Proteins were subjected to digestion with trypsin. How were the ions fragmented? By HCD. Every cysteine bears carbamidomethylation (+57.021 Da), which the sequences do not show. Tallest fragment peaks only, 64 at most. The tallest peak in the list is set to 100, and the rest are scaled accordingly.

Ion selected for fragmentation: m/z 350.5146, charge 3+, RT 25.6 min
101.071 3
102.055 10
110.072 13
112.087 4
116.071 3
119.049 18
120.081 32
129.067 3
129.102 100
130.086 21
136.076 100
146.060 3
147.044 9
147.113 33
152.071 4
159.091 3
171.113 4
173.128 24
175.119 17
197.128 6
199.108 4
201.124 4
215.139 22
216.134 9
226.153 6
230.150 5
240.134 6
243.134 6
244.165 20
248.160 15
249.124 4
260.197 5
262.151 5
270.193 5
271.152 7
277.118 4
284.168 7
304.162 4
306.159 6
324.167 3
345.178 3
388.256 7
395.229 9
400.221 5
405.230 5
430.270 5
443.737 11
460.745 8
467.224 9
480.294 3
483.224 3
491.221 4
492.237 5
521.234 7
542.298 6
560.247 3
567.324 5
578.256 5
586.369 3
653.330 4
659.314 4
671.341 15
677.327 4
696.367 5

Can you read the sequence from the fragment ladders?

A neutral mass of 1048.522 Da follows from the precursor at m/z 350.5146 with charge 3+.

Beginning at water plus a proton (19.018), read the y ions from the C-terminus:
y1 147.113: +128.095 = K
y2 248.160: +101.047 = T
y3 395.229: +147.069 = F
y4 542.298: +147.069 = F
y5 671.341: +129.043 = E
Between the last y ion and the whole peptide (MH+): 378.19 = an open gap

These singly charged ions give only part of the sequence: [378.19 Da]EFFTK.

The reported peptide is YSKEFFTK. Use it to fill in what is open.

- YSK: calculated 378.190, observed 378.19
Calculated mass 1048.523 Da; observed 1048.522 Da.

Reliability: secure, 99%
Peaks accounted for: [(102.055, "immonium E"), (116.071, "y2-NH3 2+"), (120.081, "immonium F"), (129.102, "y1-H2O"), (130.086, "y1-NH3"), (136.076, "immonium Y"), (147.113, "y1"), (230.150, "y2-H2O"), (248.160, "y2"), (345.178, "int(SKE)"), (395.229, "y3"), (400.221, "y6 2+"), (443.737, "y7 2+"), (542.298, "y4"), (653.330, "y5-H2O"), (671.341, "y5")]